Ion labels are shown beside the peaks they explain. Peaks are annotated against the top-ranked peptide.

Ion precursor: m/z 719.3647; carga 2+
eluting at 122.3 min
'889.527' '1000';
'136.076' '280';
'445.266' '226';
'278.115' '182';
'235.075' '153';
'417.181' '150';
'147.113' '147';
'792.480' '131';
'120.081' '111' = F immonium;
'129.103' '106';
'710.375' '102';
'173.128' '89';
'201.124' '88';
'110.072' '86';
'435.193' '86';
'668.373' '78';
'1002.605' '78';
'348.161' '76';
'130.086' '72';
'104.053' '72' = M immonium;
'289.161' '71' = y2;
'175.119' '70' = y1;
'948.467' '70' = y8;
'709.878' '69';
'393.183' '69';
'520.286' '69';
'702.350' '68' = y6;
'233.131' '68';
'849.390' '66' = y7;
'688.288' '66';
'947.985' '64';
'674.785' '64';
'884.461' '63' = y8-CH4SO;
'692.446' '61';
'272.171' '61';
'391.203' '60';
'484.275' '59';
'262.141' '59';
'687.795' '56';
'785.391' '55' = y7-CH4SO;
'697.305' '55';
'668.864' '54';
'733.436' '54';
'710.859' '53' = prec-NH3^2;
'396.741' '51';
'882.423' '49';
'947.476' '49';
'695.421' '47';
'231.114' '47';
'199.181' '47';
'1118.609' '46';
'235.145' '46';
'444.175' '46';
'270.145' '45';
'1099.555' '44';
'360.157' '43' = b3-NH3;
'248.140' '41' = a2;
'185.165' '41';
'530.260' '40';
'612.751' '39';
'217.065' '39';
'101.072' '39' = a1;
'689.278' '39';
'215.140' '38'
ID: QFTLVM[+15.9949]NALDNR - highly likely, 90%
Mods: oxidation on M6 | Molecular formula: C61H100N18O20S | Theoretical neutral mass: 1436.7082 Da | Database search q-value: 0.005 | Order not fixed by the main ion series: Q1-L4, N7-D10

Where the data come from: Conditions of this sample: organism: Gallus gallus; fraction: high-pH fraction 7. Digestion: trypsin. Instrument: Q Exactive, HCD.